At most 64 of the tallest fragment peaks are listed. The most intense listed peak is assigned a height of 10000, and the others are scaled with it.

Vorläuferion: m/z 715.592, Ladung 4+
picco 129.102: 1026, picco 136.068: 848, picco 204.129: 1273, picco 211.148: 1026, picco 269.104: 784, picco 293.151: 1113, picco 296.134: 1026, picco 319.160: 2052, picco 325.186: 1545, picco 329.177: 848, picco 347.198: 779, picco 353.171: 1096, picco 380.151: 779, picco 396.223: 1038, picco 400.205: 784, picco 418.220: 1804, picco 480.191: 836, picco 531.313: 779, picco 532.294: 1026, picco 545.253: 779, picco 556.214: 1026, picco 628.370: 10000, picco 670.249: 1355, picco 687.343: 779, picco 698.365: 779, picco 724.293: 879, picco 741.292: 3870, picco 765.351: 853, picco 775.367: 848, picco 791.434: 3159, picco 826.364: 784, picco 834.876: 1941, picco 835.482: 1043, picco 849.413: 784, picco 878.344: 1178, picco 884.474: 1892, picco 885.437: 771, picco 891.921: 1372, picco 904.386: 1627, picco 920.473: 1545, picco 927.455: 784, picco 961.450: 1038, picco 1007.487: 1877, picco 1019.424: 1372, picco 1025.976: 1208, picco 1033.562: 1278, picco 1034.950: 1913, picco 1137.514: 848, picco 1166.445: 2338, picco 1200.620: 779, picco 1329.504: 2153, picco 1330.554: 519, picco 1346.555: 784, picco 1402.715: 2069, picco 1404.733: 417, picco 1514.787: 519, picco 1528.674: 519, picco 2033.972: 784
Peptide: GTHMENAYDFYKPNLASEYPLVDGK, 0.99
Mods: none
Monoisotopic mass: 2858.3221 Da
Matched intensity: 50%
Cleavages seen: 13 of 24
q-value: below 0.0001
From protein: Hydroxymethylglutaryl-CoA synthase, mitochondrial (Hmgcs2, P54869)
Location: 232-256
Order taken from the database: G1-H3, M4-E5, Y8-F10, P13-A16, L21-V22, D23-K25
Annotation: 319.160 y3, 531.313 y5, 628.370 y6, 791.434 y7, 396.223 y7++, 920.473 y8, 1007.487 y9, 1402.715 y13, 296.134 b3, 556.214 b5, 670.249 b6, 741.292 b7, 1166.445 b10, 1329.504 b11, 1034.950 b18++, 129.102 y1-H2O, 269.104 HM internal, 325.186 PNL internal

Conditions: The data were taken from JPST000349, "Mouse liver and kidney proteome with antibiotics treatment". The sample was prepared from Mus musculus. Liver and kidney membrane fractions (crude and plasma membrane), digested and analysed on a TripleTOF 5600 in information-dependent acquisition mode. Cleavage enzyme: trypsin. MS used: TripleTOF 5600.